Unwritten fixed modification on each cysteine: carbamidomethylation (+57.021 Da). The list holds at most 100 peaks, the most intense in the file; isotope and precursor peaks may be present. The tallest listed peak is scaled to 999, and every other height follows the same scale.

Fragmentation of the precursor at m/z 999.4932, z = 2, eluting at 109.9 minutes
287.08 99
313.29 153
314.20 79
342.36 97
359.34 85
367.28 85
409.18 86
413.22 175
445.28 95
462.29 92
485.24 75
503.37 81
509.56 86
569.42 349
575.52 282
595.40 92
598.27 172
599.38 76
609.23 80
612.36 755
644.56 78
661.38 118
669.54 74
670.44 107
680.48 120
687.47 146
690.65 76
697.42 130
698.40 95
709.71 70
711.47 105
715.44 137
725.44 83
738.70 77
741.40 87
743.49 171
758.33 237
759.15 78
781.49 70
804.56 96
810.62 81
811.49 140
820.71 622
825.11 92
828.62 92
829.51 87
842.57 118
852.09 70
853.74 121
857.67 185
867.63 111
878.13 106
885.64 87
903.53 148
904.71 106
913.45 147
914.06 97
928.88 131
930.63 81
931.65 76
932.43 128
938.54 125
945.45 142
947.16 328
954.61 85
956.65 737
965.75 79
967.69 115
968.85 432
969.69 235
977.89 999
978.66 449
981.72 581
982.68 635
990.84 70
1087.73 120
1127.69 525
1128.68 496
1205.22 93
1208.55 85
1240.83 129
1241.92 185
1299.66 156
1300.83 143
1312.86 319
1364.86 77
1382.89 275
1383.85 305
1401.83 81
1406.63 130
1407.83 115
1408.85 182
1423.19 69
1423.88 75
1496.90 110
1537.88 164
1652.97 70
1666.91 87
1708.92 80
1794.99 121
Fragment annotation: 462.29 = y4; 575.52 = y5; 690.65 = y6; 804.56 = y7; 903.53 = y8; 1127.69 = y10; 1240.83 = y11; 1382.89 = y13; 820.71 = y16++; 878.13 = y17++; 359.34 = b3; 503.37 = b5; 687.47 = b7; 758.33 = b8; 1423.88 = b14; 445.28 = y4-NH3; 885.64 = y8-H2O; 1364.86 = y13-H2O; 485.24 = b5-H2O; 598.27 = b6-H2O; 669.54 = b7-H2O; 599.38 = b6-H2O iso1; 759.15 = b8 iso1; 904.71 = y8 iso1
Call: (+43.01)-EADGSIAALHSVNDLDVTK [0.85]
PTMs: carbamylation on the N-terminus
Elemental formula: C83H136N24O33
Protein: Flagellin (hag, P02968)
Protein's organism: Bacillus subtilis
Neutral mass: 1996.972 Da
Residues the ladder does not order: E1-A2, G4-S5, H10-S11, D16-K19

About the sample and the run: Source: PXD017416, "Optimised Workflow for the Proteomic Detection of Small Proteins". Source species: Bacillus subtilis subsp. subtilis str. 168. The sample: strain: 168 trp+; material: cells; extract: Lys-C digest; method: LTQ Orbitrap Elite, CID. Ion dissociation was performed by CID. Fragment masses are of low resolution, good to about 0.5 m/z.